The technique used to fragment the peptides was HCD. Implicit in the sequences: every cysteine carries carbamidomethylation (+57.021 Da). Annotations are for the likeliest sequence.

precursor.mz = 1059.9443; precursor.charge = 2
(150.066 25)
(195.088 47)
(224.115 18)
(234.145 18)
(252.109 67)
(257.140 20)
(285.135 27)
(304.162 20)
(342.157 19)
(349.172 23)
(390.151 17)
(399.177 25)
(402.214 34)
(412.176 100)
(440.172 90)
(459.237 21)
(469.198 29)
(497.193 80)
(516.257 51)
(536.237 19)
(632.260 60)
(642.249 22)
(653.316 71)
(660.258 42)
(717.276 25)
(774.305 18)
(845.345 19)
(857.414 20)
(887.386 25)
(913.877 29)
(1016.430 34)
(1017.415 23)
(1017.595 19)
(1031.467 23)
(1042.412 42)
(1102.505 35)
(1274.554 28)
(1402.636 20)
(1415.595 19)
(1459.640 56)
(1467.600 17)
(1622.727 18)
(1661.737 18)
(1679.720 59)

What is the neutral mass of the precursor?
Take the m/z, subtract 1.00728, multiply what remains by 2, and you get 2117.874 Da.

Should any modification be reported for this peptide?
No.

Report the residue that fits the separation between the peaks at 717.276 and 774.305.
The difference is 57.029, which corresponds to glycine (G), residue mass 57.021.

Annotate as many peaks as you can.
y3	402.214
y4	459.237
y5	516.257
y6	653.316
y8	857.414
y10	1031.467
y11	1102.505
y13	1274.554
y15	1402.636
y16	1459.640
y18	1679.720
b5	440.172
b6	497.193
b7	660.258
b8	717.276
b9	774.305
b10	845.345
y18-18	1661.737
b7-18	642.249
a5	412.176
a6	469.198
a7	632.260
internal GH	195.088
internal GGH	252.109
internal FH-28	257.140
internal FH	285.135
internal GFH	342.157
internal GFHG	399.177

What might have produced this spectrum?
GMGGHGYGGAGDASSGFHGGHFV, high

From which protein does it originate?
Heterogeneous nuclear ribonucleoprotein H3 (HNRNPH3, P31942), residues 175 to 197.

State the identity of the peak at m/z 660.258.
m/z: 660.258 | Ion: b7 | Description: the first 7 residues (GMGGHGY), charge 1+